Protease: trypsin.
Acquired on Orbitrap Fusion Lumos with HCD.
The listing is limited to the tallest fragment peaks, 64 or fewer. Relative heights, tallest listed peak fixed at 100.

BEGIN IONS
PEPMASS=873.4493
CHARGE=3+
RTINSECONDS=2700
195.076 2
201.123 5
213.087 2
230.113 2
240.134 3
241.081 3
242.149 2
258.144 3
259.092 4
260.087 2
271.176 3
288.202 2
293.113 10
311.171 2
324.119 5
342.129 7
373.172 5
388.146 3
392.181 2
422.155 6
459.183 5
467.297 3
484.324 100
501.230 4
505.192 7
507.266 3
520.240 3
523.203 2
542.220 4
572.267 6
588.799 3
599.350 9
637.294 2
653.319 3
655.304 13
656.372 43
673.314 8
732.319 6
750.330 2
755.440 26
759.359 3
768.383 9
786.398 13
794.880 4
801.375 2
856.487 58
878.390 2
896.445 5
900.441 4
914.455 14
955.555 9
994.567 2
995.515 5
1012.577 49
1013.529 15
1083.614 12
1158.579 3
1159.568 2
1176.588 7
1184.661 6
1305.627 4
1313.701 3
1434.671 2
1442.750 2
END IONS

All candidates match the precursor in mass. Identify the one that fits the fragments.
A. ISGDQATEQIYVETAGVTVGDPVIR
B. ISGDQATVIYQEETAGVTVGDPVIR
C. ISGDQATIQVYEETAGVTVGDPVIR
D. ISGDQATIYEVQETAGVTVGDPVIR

Option C, ISGDQATIQVYEETAGVTVGDPVIR. For the b and y ions, the match counts are 19 for A, 21 for B, 24 for C and 20 for D.

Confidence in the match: near certain, 99%
Interpreted peaks: 288.202 is y(2) | 484.324 is y(4) | 599.350 is y(5) | 656.372 is y(6) | 755.440 is y(7) | 856.487 is y(8) | 955.555 is y(9) | 1012.577 is y(10) | 1083.614 is y(11) | 1184.661 is y(12) | 1313.701 is y(13) | 1442.750 is y(14) | 201.123 is b(2) | 258.144 is b(3) | 373.172 is b(4) | 501.230 is b(5) | 572.267 is b(6) | 673.314 is b(7) | 786.398 is b(8) | 914.455 is b(9) | 1013.529 is b(10) | 1176.588 is b(11) | 1305.627 is b(12) | 1434.671 is b(13) | 271.176 is y(2)-NH3 | 467.297 is y(4)-NH3 | 994.567 is y(10)-H2O | 240.134 is b(3)-H2O | 655.304 is b(7)-H2O | 768.383 is b(8)-H2O | 896.445 is b(9)-H2O | 995.515 is b(10)-H2O | 1158.579 is b(11)-H2O | 1159.568 is b(11)-NH3 | 213.087 is int. DP | 230.113 is int. TAG | 241.081 is int. EE-H2O | 242.149 is int. IQ | 259.092 is int. EE | 260.087 is int. SGD | 293.113 is int. YE | 388.146 is int. SGDQ | 392.181 is int. VYE | 422.155 is int. YEE | 520.240 is int. QVYE | 523.203 is int. YEET